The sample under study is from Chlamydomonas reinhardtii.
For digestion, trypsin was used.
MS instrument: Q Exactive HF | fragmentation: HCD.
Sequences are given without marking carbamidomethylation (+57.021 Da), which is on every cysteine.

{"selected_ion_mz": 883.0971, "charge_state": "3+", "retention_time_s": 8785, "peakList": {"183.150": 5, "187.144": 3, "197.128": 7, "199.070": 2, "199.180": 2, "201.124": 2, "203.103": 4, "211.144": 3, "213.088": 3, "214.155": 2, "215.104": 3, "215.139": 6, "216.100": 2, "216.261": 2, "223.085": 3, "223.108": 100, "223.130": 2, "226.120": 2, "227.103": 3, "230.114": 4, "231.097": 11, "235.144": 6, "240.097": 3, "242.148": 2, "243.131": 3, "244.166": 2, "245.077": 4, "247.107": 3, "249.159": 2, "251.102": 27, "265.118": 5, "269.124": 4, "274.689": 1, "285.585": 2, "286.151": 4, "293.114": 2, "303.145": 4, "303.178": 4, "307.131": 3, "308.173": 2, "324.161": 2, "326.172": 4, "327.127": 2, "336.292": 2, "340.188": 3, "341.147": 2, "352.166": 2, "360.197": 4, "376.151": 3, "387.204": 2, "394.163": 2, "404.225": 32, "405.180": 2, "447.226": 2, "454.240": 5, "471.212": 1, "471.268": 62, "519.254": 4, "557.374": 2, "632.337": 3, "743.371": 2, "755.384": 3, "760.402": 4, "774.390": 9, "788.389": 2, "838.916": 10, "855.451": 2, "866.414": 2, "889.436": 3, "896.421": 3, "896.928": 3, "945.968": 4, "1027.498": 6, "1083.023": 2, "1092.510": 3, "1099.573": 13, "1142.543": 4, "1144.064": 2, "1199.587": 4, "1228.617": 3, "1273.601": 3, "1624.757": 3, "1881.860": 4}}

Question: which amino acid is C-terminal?
Arginine, symbol R.

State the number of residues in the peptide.
Length: 21 residues.

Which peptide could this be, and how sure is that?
{"SYLTEYVDEYREPLEQLDTQR": 0.99}

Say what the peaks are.
183.15 = int. PL-CO, 187.14 = int. LT-CO, 197.13 = int. LT-H2O, 203.10 = int. TE-CO, 211.14 = int. PL, 213.09 = int. TE-H2O, 214.16 = int. QL-CO, 215.10 = int. VD, 215.14 = int. LT, 223.11 = a2, 227.10 = int. EP, 230.11 = int. TQ, 231.10 = int. TE, 242.15 = int. QL, 245.08 = int. DE, 251.10 = b2, 265.12 = int. EY-CO, 286.15 = y2-NH3, 293.11 = int. EY, 303.18 = y2, 340.19 = int. EPL, 376.15 = int. TEY-H2O, 387.20 = y3-NH3, 394.16 = int. TEY, 404.23 = y3, 447.23 = b4-H2O, 519.25 = y4, 632.34 = y5, 743.37 = y6-NH3, 760.40 = y6, 774.39 = y12++, 838.92 = y13++, 889.44 = y7, 896.42 = y14++, 896.93 = y14++ isotope, 945.97 = y15++, 1027.50 = y16++, 1083.02 = y17-H2O++, 1099.57 = y9, 1142.54 = y18++, 1228.62 = y10

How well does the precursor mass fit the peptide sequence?
Error +9.3 ppm vs. calculated m/z 883.0889.

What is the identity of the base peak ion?
You are looking at a2 at m/z 223.108, which corresponds to the first 2 residues (SY), charge 1+, minus CO.

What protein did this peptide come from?
Uncharacterized protein (CHLRE_11g467582v5, A0A2K3D7C7), residues 135 to 155.

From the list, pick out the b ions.
b2.